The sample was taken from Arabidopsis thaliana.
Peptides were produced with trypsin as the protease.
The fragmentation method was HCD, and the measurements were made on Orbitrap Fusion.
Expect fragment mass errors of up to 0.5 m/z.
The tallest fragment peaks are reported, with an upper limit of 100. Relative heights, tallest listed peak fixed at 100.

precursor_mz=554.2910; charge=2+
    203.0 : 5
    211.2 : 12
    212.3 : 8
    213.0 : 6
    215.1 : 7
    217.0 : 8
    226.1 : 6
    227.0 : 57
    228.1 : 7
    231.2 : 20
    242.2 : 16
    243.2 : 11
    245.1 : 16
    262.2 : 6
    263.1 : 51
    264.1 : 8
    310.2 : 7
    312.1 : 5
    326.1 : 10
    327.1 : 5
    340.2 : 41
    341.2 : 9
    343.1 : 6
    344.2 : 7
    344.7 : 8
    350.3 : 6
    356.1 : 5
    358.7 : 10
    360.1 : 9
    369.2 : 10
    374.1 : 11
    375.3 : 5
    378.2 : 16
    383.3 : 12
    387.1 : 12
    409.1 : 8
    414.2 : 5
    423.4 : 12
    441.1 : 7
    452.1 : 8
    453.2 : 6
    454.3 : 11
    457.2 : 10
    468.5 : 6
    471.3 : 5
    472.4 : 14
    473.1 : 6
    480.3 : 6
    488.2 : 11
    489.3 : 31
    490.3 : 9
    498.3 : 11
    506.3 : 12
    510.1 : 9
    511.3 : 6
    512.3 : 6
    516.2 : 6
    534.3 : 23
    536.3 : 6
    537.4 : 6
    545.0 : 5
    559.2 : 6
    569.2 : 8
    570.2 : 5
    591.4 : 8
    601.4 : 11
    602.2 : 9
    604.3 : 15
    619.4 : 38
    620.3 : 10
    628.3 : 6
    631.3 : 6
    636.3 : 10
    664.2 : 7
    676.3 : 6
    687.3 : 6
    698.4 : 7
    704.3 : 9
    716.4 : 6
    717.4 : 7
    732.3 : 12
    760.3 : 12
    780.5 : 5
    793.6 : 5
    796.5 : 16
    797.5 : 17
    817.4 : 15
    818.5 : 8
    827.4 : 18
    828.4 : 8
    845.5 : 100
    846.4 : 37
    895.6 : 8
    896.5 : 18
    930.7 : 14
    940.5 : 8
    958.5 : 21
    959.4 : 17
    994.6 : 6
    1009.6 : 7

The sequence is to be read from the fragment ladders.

In neutral form, the 2+ precursor at m/z 554.2910 has a mass of 1106.567 Da.

The y series is read from the C-terminus and starts from water plus a proton (19.018):
y2 263.1: +244.1 = a gap (could be D + E, or F + P, or L/I + M, or M(+15.99) + P, in either order)
y4 489.3: +226.2 = a gap (could be E + P, or L/I + L/I, in either order)
y5 636.3: +147.0 = F
y ion 994.6: +358.3 = a gap that this step does not resolve
Gap from the last y ion to MH+: 113.0 = L/I

b series, reading in from the N-terminus, initial value a proton (1.007):
b2 242.2: +241.2 = a gap (could be K/Q + L/I, in either order)
b4 472.4: +230.2 = a gap (could be D + D, or E + T, or M + V, in either order)
b5 619.4: +147.0 = F
b6 716.4: +97.0 = P
b7 845.5: +129.1 = E
b8 958.5: +113.0 = L/I
Interval from the last b ion to the full peptide (MH+ less H2O): 131.1 = M

The complement of y 994.6 lies 128.2 from b 242.2: K/Q

What the steps support is L(K/Q)[gap 230.2]FPELM; they leave the rest open. L is written for L/I.

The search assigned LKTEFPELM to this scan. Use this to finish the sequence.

Gap 230.2 -> TE (230.090)
Its calculated mass is 1106.568 Da, and the precursor gives 1106.567.

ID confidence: high, 99%
Fragment annotation: 242.2 [b(2)], 263.1 [y(2)], 326.1 [b(3)-NH3], 454.3 [b(4)-H2O], 471.3 [y(4)-H2O], 472.4 [b(4)], 489.3 [y(4)], 490.3 [y(4) 13C], 591.4 [a(5)], 601.4 [b(5)-H2O], 619.4 [b(5)], 620.3 [b(5) 13C], 636.3 [y(5)], 698.4 [b(6)-H2O], 716.4 [b(6)], 827.4 [b(7)-H2O], 845.5 [b(7)], 846.4 [b(7) 13C], 940.5 [b(8)-H2O], 958.5 [b(8)], 994.6 [y(8)]